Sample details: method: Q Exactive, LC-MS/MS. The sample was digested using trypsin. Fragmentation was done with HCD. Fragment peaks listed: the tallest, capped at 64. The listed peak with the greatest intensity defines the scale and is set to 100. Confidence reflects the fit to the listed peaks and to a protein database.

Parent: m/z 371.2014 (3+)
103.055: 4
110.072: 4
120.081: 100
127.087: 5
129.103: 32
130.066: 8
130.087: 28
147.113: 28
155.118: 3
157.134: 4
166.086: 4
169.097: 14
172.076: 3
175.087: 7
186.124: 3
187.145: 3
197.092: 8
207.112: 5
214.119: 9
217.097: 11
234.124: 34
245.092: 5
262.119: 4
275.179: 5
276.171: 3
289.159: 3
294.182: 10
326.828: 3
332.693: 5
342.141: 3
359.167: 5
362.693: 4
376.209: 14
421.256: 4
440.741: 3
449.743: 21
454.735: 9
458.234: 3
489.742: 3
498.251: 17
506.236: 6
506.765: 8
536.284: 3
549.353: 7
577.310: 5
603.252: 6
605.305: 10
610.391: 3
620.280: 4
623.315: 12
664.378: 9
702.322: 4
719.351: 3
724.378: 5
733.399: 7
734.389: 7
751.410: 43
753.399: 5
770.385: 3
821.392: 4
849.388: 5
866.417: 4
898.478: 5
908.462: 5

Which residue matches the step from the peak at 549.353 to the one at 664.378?
The gap comes to 115.025. The residue that fits is aspartate (D), residue mass 115.027.

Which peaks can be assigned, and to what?
120.081: imm F
129.103: y1-18
130.087: y1-17
147.113: y1
186.124: a2
197.092: b2-17
214.119: b2
234.124: int(NF-28)
262.119: int(NF)
275.179: y4^2+
276.171: y2-18
294.182: y2
332.693: y5^2+
359.167: int(SDR)
376.209: y6^2+
440.741: y7-18^2+
449.743: y7^2+
458.234: int(SDRV)
498.251: y8-17^2+
506.236: int(FSDR)
506.765: y8^2+
549.353: y4
664.378: y5
702.322: b6-17
719.351: b6
733.399: y6-18
734.389: y6-17
751.410: y6
898.478: y7

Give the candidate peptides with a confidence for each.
{"VNFSDRVFK": "99%"}

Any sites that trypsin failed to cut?
1 skipped, after R6.